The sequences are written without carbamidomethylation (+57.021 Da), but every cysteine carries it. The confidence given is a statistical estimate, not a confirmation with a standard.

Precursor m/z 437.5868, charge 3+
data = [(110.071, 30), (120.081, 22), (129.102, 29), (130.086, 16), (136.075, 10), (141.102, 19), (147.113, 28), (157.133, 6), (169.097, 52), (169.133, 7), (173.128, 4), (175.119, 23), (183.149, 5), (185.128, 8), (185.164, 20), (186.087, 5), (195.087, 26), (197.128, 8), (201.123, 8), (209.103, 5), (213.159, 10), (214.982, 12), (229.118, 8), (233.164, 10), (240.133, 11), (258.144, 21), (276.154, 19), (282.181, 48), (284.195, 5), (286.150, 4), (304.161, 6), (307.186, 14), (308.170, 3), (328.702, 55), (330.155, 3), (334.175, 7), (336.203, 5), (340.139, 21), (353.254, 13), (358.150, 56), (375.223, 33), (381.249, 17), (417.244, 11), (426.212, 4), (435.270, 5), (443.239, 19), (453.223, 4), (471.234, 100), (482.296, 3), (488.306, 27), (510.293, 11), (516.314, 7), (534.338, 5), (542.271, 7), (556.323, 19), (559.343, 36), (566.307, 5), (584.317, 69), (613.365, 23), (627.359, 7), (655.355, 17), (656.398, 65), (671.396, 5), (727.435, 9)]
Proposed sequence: HGYLLAPAIVEK
Confidence: very high, 99%
Monoisotopic mass: 1309.7394 Da | Mass error: -0.6 ppm | Intensity explained: 81% | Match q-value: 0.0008 | Neutral mass: 1309.739 Da | Residues the ladder does not order: H1-G2
Fragment ions: 147.11 y1; 276.15 y2; 375.22 y3; 488.31 y4; 559.34 y5; 656.40 y6; 328.70 y6²⁺; 727.44 y7; 195.09 b2; 358.15 b3; 471.23 b4; 584.32 b5; 655.36 b6; 129.10 y1-H2O; 130.09 y1-NH3; 258.14 y2-H2O; 340.14 b3-H2O; 453.22 b4-H2O; 566.31 b5-H2O; 330.16 a3; 443.24 a4; 556.32 a5; 627.36 a6; 141.10 int(AP-CO); 157.13 int(LA-CO); 169.10 int(AP); 185.13 int(LA); 185.16 int(IV-CO); 201.12 int(VE-CO); 213.16 int(IV); 229.12 int(VE); 240.13 int(APA); 282.18 int(LAP); 284.20 int(AIV); 334.18 int(GYL); 381.25 int(PAIV); 510.29 int(PAIVE); 110.07 imm. H; 136.08 imm. Y

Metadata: The sample: organism: microbial mat metagenome (Epsilon- and Gammaproteobacteria); material: filamentous microbial biofilm; setting: shallow-water marine gas vent, about 3 m depth; extract: total protein, Laemmli buffer and urea, in-gel trypsin digest; method: label-free nanoLC-MS/MS, C18, Q Exactive HF, data-dependent acquisition. Proteins were digested with trypsin.